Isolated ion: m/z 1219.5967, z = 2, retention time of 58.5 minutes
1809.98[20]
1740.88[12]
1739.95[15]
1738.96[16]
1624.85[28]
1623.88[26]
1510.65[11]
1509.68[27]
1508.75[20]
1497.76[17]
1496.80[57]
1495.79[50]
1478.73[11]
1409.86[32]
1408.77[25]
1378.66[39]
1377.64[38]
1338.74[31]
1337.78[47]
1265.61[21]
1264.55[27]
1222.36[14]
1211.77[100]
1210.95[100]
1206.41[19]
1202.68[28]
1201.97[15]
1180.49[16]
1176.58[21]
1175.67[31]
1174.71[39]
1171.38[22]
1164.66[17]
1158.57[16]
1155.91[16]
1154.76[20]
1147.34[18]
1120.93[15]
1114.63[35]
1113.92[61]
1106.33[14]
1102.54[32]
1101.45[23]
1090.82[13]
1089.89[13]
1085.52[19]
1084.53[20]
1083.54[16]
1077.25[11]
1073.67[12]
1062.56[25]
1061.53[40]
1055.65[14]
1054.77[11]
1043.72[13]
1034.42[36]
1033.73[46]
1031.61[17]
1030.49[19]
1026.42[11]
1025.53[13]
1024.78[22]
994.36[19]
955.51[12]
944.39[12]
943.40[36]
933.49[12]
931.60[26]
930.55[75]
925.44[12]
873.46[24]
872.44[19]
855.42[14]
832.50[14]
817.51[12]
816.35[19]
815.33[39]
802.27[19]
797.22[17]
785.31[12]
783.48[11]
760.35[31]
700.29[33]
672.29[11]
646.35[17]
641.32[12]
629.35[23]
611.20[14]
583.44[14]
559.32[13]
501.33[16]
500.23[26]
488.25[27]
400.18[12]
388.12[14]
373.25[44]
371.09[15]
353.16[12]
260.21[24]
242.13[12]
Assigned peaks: 260.21 = y2, 373.25 = y3, 488.25 = y4, 559.32 = y5, 646.35 = y6, 760.35 = y7, 873.46 = y8, 930.55 = y9, 1061.53 = y10, 1174.71 = y11, 1337.78 = y12, 1408.77 = y13, 1495.79 = y14, 1623.88 = y15, 1738.96 = y16, 1809.98 = y17, 1034.42 = y19^2+, 1113.92 = y21^2+, 371.09 = b4, 500.23 = b5, 700.29 = b7, 815.33 = b8, 943.40 = b9, 1030.49 = b10, 1101.45 = b11, 1264.55 = b12, 1377.64 = b13, 1508.75 = b14, 783.48 = b15^2+, 1478.73 = y14-NH3, 353.16 = b4-H2O, 611.20 = b6-H2O, 797.22 = b8-H2O, 925.44 = b9-H2O, 1083.54 = b11-H2O, 242.13 = a3, 672.29 = a7, 629.35 = y6-NH3 or b6, 1210.95 = precursor-H2O^2+, 816.35 = b8 M+1, 931.60 = y9 M+1, 944.39 = b9 M+1, 1062.56 = y10 M+1, 1175.67 = y11 M+1, 1265.61 = b12 M+1, 1338.74 = y12 M+1, 1378.66 = b13 M+1, 1496.80 = y14 M+1, 1624.85 = y15 M+1, 1739.95 = y16 M+1
Candidate: PDGTEEADKSAYLMGLNSADLLK
Match confidence: 0.99
Mass error: +4.3 ppm; Explained intensity: 60%; Backbone bonds with an ion: 19 of 22; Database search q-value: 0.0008; Protein: Myosin-7 (MYH7, P12883); Residues: 375-397; Taxon: Homo sapiens; Neutral mass: 2437.179 Da; Cleavage: one end was not made by the enzyme; Residues the ladder does not order: P1-D2, G3-T4, L22-K23

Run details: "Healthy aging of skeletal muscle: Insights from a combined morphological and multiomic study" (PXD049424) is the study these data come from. Species: Homo sapiens. Recorded for this sample: material: skeletal muscle biopsy; clinical group: healthy (no neuromuscular disorder); extract: whole tissue protein lysate, tryptic digest. Protein cleavage by trypsin. Instrument and fragmentation method: Orbitrap Fusion Lumos, HCD. The fragment scans are low resolution (about ±0.5 m/z).